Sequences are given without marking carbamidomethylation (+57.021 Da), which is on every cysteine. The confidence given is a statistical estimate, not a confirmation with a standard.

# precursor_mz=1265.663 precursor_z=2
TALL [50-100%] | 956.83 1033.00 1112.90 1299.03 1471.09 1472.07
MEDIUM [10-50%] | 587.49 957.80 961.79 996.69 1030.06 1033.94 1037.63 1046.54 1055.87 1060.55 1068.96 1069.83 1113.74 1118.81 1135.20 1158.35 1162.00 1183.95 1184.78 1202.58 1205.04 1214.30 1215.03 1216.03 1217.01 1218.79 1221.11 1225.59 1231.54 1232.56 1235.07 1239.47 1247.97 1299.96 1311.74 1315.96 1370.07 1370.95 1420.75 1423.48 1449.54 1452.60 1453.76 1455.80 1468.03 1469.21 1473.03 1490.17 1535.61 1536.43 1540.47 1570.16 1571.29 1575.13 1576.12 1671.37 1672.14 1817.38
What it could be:
- IVIDSNAM(+15.99)TVTADAGVQLQDLLAR, 90%
Molecular formula: C107H184N30O38S
Theoretical neutral mass: 2529.3109 Da
Matched intensity: 43%
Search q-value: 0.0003
Observed mass: 2529.311 Da
Ions assigned: y5 587.49, y8 956.83, y9 1055.87, y10 1112.90, y11 1183.95, y12 1299.03, y13 1370.07, y14 1471.09, y15 1570.16, y16 1671.37, b9 961.79, b10 1060.55, b11 1162.00, b16 1575.13, y8 isotope 957.80, y10 isotope 1113.74, y12 isotope 1299.96, y13 isotope 1370.95, y14 isotope 1472.07, y15 isotope 1571.29, b16 isotope 1576.12

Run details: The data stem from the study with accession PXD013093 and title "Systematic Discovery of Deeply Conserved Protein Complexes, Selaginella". The analysed material came from Selaginella moellendorffii. Digested with trypsin. Mass spectrometer used: Orbitrap Fusion Lumos. MS2 resolution: low (0.5 m/z tolerance).